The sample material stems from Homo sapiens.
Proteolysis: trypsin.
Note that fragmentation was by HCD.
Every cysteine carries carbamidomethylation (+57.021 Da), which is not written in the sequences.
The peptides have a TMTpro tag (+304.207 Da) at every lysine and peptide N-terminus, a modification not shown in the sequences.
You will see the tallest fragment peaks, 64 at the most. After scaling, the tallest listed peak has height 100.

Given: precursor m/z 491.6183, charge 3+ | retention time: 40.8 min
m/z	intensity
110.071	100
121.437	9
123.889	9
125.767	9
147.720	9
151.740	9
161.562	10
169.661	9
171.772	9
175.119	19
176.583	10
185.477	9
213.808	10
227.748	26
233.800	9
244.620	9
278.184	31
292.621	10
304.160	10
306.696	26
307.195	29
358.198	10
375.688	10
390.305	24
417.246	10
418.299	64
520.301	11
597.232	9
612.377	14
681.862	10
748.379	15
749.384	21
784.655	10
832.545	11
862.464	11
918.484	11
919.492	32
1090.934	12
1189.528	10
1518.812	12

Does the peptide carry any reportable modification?
None.

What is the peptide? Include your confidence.
* IHGLTETIER, 99%

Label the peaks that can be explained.
immonium H	110.071
y1	175.119
b2^2	278.184
y2	304.160
b3^2	306.696
a1	390.305
y3	417.246
b1	418.299
b3	612.377
y6	748.379
y8	918.484